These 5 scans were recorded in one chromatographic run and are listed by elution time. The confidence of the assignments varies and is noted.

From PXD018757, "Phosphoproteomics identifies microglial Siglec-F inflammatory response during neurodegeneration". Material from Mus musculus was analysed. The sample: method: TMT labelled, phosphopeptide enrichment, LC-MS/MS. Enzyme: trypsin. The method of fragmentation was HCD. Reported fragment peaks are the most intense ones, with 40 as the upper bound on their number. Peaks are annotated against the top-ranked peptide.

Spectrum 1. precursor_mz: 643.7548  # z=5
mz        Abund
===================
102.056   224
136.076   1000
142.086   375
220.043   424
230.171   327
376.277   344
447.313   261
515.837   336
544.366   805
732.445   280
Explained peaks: imm. Y 136.08; y3 544.37; y1 376.28; y5²⁺ 515.84; whole tag 230.17; y2 447.31; imm. E 102.06
Proposed peptide: [TMT6plex]-QQPYQM[Oxidation]RPSLYALS[Phospho]PVK[TMT6plex]EPAK[TMT6plex] (25%); [TMT6plex]-QQPY[Phospho]QM[Oxidation]RPSLYALSPVK[TMT6plex]EPAK[TMT6plex] (15%); [TMT6plex]-QQPYQM[Oxidation]RPSLY[Phospho]ALSPVK[TMT6plex]EPAK[TMT6plex] (10%); [TMT6plex]-QQPYQM[Oxidation]RPS[Phospho]LYALSPVK[TMT6plex]EPAK[TMT6plex] (5%)
Same sequence; the site is what is uncertain.

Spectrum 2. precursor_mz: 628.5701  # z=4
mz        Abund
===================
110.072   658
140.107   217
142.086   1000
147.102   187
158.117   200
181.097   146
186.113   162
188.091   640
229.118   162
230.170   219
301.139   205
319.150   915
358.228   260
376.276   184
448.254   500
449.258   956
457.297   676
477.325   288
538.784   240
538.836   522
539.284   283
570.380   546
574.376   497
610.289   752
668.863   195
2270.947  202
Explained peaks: b2 457.30; imm. H 110.07; b3 570.38; y3 574.38; y2 477.33; y7²⁺ 539.28; b1 358.23; whole tag 230.17; b11-H3PO4²⁺ 668.86; y1 376.28
Proposed peptide: [TMT6plex]-QVLPSGASHFT[Phospho]PPQT[Phospho]PTK[TMT6plex] (40%); [TMT6plex]-QVLPSGAS[Phospho]HFTPPQT[Phospho]PTK[TMT6plex] (25%); [TMT6plex]-QVLPS[Phospho]GASHFTPPQT[Phospho]PTK[TMT6plex] (20%)
Same sequence; the site is what is uncertain.

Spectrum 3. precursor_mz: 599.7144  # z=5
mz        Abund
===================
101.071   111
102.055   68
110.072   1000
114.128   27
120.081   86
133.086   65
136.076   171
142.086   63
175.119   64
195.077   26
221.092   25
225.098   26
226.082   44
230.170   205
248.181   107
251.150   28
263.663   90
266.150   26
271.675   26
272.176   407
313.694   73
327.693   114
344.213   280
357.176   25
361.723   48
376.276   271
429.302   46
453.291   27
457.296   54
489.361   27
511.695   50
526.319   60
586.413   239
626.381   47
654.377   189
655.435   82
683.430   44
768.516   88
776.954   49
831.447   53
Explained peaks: imm. H 110.07; b1 344.21; y1 376.28; y3 586.41; whole tag 230.17; b4-H3PO4 654.38; imm. Y 136.08; imm. Q 101.07; y5-H3PO4 768.52; y4-H3PO4 655.44; imm. E 102.06; b3-H3PO4 526.32; b2 457.30; y12-H3PO4²⁺ 776.95; a2 429.30; int HI 251.15; y6-H3PO4²⁺ 453.29; y2 489.36; int SH 225.10; int GY 221.09; int IEN 357.18
Proposed peptide: [TMT6plex]-NLS[Phospho]QIENVHGYVLQSHIS[Phospho]PLK[TMT6plex] (99%)

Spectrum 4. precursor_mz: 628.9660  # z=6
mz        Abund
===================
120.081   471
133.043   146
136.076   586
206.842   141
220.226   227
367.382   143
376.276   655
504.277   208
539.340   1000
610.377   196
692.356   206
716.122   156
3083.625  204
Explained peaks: no assignments
Proposed peptide: no peptide assigned

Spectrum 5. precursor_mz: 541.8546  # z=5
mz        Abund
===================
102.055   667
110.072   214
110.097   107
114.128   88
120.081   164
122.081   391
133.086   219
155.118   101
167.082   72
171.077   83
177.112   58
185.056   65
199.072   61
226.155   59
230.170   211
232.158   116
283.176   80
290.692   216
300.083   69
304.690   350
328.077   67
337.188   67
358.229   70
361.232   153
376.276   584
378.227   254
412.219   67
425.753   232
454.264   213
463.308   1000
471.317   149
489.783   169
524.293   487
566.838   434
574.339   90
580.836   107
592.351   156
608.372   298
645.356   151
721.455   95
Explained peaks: y2 463.31; imm. E 102.06; y1 376.28; b8-H3PO4²⁺ 524.29; b3²⁺ 304.69; b3 608.37; b5²⁺ 425.75; imm. H 110.07; b6²⁺ 454.26; whole tag 230.17; b7²⁺ 489.78; y3 592.35; b4²⁺ 361.23; b10-H3PO4²⁺ 645.36; b2 471.32; y2²⁺ 232.16; b9-H3PO4²⁺ 580.84; b4 721.46; y3-H2O 574.34; b1 358.23
Proposed peptide: [TMT6plex]-QLHIEGAS[Phospho]LELS[Phospho]DDDTESK[TMT6plex] (70%); [TMT6plex]-QLHIEGAS[Phospho]LELSDDDT[Phospho]ESK[TMT6plex] (30%)
Same sequence; the site is what is uncertain.